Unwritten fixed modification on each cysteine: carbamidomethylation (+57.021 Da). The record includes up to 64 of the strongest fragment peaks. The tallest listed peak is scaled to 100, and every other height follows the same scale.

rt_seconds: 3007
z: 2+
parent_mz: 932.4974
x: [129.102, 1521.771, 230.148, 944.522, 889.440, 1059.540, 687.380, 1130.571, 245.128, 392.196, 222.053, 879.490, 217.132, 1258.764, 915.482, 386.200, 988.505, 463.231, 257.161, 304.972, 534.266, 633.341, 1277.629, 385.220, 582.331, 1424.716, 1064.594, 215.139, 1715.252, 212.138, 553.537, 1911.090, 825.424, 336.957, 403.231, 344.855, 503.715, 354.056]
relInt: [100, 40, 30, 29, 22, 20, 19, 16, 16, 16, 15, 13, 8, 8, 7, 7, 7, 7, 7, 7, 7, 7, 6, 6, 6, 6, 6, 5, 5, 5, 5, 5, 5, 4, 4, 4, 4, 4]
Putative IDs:
- ITKPFFAAVSDGQVQQK: 99%
PTMs: none; Theoretical neutral mass: 1862.9890 Da; Error: -4.7 ppm; Bonds covered: 10 of 16; Order taken from the database: I1-T2, S10-D11, G12-V14, Q15-K17
Annotated peaks: y1-H2O (129.10), b2 (215.14), y2-H2O (257.16), y3-H2O (385.22), y3-NH3 (386.20), internal PFF (392.20), y3 (403.23), internal PFFA (463.23), internal PFFAAV (633.34), y6 (687.38), y15++ (825.42), y8 (889.44), y9 (988.51), y10 (1059.54), y11 (1130.57), y12 (1277.63), y13 (1424.72), y14 (1521.77)

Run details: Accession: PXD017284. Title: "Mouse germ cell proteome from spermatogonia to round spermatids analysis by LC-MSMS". The analysed material came from Mus musculus. Recorded for this sample: material: male germ cells; fraction: fraction 5. Protease for the digest: trypsin. Fragmentation by HCD; spectra measured on Q Exactive HF.